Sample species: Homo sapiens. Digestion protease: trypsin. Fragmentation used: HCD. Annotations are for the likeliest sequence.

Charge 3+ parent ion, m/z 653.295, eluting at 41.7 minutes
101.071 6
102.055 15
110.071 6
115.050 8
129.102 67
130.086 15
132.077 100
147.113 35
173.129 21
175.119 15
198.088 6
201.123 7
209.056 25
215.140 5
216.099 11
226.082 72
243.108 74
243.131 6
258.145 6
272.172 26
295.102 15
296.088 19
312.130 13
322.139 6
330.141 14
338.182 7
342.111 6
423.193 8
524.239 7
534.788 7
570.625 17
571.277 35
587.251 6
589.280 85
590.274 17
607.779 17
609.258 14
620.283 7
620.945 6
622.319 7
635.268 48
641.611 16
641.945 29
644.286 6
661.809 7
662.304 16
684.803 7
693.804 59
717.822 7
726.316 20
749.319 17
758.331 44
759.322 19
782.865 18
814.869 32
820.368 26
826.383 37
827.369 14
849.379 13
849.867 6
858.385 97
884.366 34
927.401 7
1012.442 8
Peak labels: [(147.113, "y1"), (884.366, "y8"), (607.779, "y11++"), (693.804, "y13++"), (758.331, "y14++"), (814.869, "y15++"), (858.385, "y16++"), (243.108, "b2"), (330.141, "b3"), (129.102, "y1-H2O"), (130.086, "y1-NH3"), (258.145, "y2-H2O"), (820.368, "y8-CH4SO"), (661.809, "y13-CH4SO++"), (684.803, "y13-H2O++"), (749.319, "y14-H2O++"), (782.865, "y15-CH4SO++"), (826.383, "y16-CH4SO++"), (849.379, "y16-H2O++"), (849.867, "y16-NH3++"), (226.082, "b2-NH3"), (312.130, "b3-H2O"), (173.129, "int SL-CO"), (198.088, "int QS-H2O"), (201.123, "int SL"), (216.099, "int QS"), (101.071, "imm. Q"), (102.055, "imm. E")]
Top candidate: NQSLEGDTTKGTSEM[+15.9949]SEK [90%]
Formula: C76H128N22O36S
Theoretical neutral mass: 1956.8582 Da
Intensity explained: 54%
Bond coverage: 7 of 17
Species: Homo sapiens
Order not shown by the fragments: N1-Q2, G6-D7, T8-K10, G11-E17